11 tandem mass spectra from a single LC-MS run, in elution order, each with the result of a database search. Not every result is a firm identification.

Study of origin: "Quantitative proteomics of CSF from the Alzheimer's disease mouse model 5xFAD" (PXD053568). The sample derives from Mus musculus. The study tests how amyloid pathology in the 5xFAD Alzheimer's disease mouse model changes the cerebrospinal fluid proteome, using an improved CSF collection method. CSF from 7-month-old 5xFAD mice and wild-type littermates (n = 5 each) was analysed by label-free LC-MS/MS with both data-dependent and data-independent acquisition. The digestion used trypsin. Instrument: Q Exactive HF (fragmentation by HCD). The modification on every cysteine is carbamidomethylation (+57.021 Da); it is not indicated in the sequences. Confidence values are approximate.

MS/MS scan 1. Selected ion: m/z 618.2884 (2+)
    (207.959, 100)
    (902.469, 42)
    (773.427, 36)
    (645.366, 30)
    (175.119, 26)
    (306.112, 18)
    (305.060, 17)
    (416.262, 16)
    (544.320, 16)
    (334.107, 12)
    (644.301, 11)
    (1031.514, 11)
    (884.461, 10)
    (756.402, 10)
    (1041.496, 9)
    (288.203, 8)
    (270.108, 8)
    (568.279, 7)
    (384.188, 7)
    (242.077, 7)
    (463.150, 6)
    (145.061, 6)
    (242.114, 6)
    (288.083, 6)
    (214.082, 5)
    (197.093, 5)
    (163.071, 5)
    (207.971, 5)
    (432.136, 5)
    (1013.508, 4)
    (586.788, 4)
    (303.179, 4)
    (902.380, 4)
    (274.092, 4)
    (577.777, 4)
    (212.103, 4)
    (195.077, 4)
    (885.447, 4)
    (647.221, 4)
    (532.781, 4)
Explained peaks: none
Peptide: unknown
Measured neutral mass: 1234.562 Da

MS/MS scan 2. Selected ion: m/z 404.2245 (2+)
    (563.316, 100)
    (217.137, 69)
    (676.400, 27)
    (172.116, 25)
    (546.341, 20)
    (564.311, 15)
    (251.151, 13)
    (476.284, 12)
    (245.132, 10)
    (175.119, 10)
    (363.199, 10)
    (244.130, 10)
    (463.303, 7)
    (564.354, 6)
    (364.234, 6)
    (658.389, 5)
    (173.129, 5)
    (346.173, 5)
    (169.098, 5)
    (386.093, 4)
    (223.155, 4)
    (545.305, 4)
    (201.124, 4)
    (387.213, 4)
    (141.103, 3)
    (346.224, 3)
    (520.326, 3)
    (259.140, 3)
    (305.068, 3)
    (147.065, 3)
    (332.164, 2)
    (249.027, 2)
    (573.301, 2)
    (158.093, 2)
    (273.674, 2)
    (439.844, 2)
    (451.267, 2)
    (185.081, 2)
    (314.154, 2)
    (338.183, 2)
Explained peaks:
y5: 563.316
a2: 217.137
y6: 676.400
b2: 245.132
y1: 175.119
y3: 363.199
y6-H2O: 658.389
internal TV-CO: 173.129
y5-H2O: 545.305
internal TV: 201.124
y1-NH3: 158.093
Peptide: MLTVTSR
Est. probability: 0.85
Elemental formula: C33H62N10O11S
Calculated mass: 806.4320 Da
Error: +3.0 ppm
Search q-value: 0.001
Organism: Mus musculus
Measured neutral mass: 806.434 Da

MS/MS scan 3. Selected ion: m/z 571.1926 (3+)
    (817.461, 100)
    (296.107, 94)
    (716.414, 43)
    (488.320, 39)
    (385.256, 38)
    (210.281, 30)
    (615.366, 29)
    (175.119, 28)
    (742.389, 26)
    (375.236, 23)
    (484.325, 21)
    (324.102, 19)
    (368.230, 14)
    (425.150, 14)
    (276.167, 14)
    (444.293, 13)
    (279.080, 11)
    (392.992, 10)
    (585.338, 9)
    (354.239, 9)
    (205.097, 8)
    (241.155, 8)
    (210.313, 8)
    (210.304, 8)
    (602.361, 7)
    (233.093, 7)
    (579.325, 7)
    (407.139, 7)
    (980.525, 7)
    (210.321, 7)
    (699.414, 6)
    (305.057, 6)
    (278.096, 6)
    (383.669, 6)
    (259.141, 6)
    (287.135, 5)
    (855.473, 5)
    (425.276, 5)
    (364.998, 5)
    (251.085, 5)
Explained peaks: none
Peptide: no reliable match
Measured neutral mass: 1710.556 Da
Several fragments fit a peptide of similar m/z: CYTTMVPLR/2 at m/z 570.78, with y1 175.119, b2 324.102, y3 385.256, b3 425.150, y4 484.325, y5 615.366, y6 716.414, y7 817.461, y8 980.525

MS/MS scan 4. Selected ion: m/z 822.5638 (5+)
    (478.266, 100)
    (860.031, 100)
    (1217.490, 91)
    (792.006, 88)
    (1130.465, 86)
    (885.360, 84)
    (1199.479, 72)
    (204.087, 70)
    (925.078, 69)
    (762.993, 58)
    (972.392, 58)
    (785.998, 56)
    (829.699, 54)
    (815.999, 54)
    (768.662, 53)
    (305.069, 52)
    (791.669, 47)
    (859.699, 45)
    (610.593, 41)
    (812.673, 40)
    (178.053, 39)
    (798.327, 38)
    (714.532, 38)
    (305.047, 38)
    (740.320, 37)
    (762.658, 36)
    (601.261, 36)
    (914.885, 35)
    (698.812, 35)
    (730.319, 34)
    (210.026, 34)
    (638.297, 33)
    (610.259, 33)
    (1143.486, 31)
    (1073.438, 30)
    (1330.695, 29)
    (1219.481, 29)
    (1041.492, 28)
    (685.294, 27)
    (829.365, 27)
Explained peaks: none
Peptide: no reliable match
Measured neutral mass: 4107.783 Da

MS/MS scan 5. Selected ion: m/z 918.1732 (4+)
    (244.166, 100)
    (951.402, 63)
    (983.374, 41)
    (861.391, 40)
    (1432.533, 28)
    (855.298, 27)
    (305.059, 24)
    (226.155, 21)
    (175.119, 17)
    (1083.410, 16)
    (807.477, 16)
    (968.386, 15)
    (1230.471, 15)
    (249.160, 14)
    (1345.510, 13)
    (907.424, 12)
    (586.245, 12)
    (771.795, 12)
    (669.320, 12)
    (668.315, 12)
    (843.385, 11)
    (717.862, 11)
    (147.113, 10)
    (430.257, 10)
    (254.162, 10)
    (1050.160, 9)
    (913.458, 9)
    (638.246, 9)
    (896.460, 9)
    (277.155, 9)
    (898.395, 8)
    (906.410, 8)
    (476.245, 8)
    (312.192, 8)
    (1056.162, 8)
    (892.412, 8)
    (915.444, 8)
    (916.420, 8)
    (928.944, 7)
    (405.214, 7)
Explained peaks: none
Peptide: none found
Measured neutral mass: 3668.664 Da

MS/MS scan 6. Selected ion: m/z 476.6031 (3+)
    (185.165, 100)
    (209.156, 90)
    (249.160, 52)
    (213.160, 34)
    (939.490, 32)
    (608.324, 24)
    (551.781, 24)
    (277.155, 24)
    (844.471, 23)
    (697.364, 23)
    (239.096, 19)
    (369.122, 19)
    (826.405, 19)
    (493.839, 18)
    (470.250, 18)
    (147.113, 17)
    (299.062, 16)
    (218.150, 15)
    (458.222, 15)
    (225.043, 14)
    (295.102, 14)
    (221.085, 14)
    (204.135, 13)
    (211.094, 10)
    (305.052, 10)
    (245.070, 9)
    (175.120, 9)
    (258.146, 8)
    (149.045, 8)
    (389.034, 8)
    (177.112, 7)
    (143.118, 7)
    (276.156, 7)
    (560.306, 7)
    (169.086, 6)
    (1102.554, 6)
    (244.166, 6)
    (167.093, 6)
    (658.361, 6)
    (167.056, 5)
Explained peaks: none
Peptide: unidentified
Measured neutral mass: 1426.787 Da

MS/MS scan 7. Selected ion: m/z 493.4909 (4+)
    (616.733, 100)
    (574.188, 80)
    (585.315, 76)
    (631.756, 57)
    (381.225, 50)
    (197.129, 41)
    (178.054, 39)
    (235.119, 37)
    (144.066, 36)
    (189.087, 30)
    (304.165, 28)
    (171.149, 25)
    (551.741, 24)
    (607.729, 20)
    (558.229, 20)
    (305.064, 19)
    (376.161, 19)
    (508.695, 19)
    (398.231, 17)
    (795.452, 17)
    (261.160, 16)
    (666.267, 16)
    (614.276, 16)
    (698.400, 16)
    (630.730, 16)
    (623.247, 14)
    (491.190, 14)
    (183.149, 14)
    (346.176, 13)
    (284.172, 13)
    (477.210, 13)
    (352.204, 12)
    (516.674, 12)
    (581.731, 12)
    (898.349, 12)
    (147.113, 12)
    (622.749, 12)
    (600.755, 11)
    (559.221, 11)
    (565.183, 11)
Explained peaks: none
Peptide: no reliable match
Measured neutral mass: 1969.934 Da

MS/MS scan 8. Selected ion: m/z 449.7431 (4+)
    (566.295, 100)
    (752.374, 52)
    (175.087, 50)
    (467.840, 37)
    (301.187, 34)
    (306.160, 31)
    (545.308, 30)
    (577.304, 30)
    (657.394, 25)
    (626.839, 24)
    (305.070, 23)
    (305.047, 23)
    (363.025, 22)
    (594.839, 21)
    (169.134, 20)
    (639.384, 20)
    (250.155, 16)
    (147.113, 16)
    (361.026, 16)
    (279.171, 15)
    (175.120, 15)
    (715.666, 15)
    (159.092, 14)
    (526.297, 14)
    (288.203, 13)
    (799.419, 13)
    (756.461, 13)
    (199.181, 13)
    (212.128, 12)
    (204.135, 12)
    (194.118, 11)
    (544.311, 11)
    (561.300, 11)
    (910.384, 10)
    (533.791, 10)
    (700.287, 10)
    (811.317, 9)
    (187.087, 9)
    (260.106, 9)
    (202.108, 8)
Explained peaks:
y3: 301.187
y6: 657.394
y6-H2O: 639.384
y1: 147.113
imm. W: 159.092
y5-H2O: 526.297
y7: 756.461
y2: 204.135
y5: 544.311
Peptide: LQFDHWNVVLDKPGK
Est. probability: 0.90
Elemental formula: C84H126N22O22
Calculated mass: 1794.9417 Da
Error: +0.9 ppm
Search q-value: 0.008
Organism: Mus musculus
Measured neutral mass: 1794.943 Da

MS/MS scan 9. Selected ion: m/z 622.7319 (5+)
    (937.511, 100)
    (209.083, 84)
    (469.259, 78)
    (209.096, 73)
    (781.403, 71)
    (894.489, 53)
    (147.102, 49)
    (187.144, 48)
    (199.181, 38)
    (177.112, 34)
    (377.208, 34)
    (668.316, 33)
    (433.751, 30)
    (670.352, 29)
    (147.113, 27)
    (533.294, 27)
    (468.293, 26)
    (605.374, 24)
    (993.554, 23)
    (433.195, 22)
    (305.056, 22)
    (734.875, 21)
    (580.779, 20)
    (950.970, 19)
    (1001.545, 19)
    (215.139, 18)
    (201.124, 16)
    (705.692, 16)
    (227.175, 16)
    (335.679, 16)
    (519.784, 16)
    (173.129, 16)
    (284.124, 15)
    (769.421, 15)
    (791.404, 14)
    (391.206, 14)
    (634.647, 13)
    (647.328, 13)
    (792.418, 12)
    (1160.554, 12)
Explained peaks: none
Peptide: unassigned
Measured neutral mass: 3108.623 Da

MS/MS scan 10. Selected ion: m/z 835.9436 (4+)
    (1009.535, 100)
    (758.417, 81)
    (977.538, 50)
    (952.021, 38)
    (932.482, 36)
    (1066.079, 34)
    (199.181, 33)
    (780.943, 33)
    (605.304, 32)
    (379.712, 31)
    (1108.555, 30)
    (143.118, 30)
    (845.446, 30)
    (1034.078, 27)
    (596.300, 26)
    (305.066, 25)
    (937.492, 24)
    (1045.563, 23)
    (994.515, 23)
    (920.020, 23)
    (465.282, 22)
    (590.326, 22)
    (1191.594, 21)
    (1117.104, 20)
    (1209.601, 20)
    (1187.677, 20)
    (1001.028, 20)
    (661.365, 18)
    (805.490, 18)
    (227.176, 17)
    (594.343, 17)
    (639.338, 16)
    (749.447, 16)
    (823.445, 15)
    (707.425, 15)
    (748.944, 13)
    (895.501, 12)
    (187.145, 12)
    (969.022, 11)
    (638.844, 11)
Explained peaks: none
Peptide: no reliable match
Measured neutral mass: 3339.745 Da

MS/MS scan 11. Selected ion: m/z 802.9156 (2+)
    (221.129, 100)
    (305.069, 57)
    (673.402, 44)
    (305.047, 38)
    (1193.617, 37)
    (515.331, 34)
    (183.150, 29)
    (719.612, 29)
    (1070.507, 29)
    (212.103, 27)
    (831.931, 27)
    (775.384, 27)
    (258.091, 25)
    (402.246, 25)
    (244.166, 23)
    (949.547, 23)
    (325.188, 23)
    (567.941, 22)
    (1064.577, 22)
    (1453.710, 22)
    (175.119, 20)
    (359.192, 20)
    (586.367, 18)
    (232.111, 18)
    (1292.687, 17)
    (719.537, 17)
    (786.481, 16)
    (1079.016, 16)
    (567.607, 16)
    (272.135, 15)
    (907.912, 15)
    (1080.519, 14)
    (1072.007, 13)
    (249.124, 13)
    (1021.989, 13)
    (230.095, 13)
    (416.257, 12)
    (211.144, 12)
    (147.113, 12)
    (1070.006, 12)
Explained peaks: none
Peptide: no reliable match
Measured neutral mass: 1603.817 Da